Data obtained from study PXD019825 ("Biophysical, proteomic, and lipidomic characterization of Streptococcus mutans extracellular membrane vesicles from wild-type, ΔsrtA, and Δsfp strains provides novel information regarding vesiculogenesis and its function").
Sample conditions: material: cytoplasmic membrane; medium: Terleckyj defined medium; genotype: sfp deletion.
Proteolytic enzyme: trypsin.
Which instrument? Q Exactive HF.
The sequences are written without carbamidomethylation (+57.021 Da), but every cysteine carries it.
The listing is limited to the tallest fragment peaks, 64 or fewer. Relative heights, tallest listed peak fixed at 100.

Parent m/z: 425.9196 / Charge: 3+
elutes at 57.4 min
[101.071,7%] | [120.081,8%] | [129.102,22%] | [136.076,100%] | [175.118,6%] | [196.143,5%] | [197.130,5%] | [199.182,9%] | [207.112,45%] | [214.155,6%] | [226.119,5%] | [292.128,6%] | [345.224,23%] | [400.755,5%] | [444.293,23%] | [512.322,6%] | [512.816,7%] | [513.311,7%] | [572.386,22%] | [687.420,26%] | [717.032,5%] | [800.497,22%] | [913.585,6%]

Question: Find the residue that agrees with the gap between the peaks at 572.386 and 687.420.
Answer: The spacing comes out at 115.034. That corresponds to aspartate (D), residue mass 115.027.

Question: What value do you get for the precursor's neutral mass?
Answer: 1274.737 Da, the result of (m/z minus 1.00728) times 3.

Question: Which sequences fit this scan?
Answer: AYQLLDKVGLR
Probability: 0.99

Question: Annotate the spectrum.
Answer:
* 101.071 = imm Q
* 136.076 = imm Y
* 175.118 = y1
* 207.112 = a2
* 292.128 = internal YQ
* 345.224 = y3
* 400.755 = y7^2
* 444.293 = y4
* 512.322 = y9-H2O^2
* 512.816 = y9-NH3^2
* 572.386 = y5
* 687.420 = y6
* 800.497 = y7
* 913.585 = y8

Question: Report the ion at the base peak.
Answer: The signal at m/z 136.076 is annotated imm Y: the immonium ion of tyrosine.

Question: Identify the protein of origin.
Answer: Amino acid ABC transporter ATP-binding protein (IGS65_005115, A0AAX1K0P0), residues 121 to 131.